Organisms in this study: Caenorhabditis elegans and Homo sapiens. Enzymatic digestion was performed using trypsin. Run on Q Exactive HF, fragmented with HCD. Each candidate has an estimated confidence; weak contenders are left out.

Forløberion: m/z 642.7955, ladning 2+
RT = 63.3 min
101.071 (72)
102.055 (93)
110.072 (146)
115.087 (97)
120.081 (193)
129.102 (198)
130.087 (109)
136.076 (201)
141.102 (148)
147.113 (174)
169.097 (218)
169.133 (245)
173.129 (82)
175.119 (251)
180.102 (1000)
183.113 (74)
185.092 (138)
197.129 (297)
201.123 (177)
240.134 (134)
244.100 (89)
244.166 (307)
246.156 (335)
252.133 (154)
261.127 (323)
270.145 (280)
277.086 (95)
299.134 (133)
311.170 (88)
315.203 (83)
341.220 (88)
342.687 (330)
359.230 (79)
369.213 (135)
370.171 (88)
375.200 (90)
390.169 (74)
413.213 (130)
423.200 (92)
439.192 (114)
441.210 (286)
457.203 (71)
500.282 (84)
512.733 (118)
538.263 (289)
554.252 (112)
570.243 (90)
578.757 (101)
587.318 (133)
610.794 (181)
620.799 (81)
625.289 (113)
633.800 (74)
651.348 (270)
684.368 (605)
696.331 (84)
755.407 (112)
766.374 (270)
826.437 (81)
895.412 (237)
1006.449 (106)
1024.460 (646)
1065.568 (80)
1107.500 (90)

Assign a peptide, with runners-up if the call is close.
#1 LM[+15.9949]EEDIYEAR [firm]

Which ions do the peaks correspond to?
102.055 (imm. E); 136.076 (imm. Y); 175.119 (y1); 197.129 (b2-CH4SO); 246.156 (y2); 261.127 (b2); 375.200 (y3); 390.169 (b3); 512.733 (y8++); 538.263 (y4); 570.243 (b5-CH4SO); 610.794 (prec-CH4SO++); 651.348 (y5); 766.374 (y6); 895.412 (y7); 1006.449 (y8-H2O); 1024.460 (y8); 1107.500 (y9-CH4SO)

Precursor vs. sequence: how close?
The theoretical value, m/z 642.7925, yields a relative error of +4.7 ppm.

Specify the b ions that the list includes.
b2 and b3.

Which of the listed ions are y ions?
y1, y2, y3, y4, y5, y6, y7 and y8.